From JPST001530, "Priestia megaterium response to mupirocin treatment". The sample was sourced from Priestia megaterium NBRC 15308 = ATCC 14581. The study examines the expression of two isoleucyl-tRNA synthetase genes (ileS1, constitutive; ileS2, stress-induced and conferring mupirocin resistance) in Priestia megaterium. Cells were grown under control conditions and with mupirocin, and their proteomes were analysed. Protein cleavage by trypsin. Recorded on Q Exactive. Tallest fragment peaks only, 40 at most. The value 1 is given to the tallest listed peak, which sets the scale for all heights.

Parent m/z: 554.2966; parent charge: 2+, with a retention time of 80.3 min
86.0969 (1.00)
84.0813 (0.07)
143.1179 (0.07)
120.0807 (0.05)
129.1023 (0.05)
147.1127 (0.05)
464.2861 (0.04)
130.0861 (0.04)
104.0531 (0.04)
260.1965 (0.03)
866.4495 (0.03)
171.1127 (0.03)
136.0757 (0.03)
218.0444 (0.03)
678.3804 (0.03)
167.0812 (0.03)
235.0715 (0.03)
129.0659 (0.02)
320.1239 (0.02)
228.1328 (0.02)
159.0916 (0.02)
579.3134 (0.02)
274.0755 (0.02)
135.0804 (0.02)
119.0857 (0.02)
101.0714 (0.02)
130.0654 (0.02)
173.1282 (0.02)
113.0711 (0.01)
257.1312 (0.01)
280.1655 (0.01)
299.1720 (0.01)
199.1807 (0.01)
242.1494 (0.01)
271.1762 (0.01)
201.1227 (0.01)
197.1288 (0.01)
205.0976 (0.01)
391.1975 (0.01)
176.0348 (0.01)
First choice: AGIGMVDGFLK
Estimated probability: 99%
Mods: none
Chemical formula: C50H82N12O14S
Calculated mass: 1106.5794 Da
Precursor mass error: -0.7 ppm
Explained intensity: 85%
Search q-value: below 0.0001
Residues the ladder does not order: A1-G2, G8-F9
Ion assignments: 84.0813: imm. K-NH3, 86.0969: imm. L/I, 101.0714: a2, 104.0531: imm. M, 120.0807: imm. F, 129.0659: b2, 129.1023: y1-H2O, 130.0861: y1-NH3, 143.1179: GI-CO internal, 147.1127: y1, 171.1127: GI internal, 205.0976: GF internal, 228.1328: GIG internal, 242.1494: b3, 260.1965: y2, 271.1762: a4, 299.1720: b4, 320.1239: DGF internal, 464.2861: y4, 579.3134: y5, 678.3804: y6, 866.4495: y8